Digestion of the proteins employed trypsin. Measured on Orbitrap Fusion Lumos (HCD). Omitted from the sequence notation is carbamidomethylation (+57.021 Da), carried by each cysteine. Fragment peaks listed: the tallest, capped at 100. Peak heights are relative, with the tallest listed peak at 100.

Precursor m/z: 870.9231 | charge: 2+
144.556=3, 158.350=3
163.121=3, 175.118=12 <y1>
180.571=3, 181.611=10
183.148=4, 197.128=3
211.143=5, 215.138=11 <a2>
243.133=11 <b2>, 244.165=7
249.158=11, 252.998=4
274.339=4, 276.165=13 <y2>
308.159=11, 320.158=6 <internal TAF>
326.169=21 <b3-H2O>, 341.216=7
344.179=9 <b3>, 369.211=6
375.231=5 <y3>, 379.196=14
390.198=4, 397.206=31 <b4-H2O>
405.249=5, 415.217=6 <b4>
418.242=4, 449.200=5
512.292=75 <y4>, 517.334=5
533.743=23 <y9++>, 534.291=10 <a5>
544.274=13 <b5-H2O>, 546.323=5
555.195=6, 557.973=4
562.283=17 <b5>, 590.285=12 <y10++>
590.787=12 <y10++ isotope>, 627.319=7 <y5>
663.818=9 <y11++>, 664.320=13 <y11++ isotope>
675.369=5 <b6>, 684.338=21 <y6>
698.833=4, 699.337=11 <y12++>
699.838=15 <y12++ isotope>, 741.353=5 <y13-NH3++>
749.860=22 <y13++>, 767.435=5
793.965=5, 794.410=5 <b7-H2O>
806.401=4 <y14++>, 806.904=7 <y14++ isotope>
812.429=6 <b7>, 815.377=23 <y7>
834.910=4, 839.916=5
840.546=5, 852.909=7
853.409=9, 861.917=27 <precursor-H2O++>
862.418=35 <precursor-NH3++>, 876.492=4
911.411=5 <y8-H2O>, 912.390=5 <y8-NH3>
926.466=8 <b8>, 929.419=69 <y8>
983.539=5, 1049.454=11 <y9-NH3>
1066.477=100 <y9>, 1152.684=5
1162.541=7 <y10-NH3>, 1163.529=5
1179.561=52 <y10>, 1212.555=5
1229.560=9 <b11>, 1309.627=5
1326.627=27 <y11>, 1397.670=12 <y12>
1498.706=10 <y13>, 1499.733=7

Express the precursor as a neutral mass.
M = (m/z − 1.00728) × 2 = 1739.832 Da.

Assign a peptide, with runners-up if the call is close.
ELTAFLHNMGDHVTR
Probability: 0.99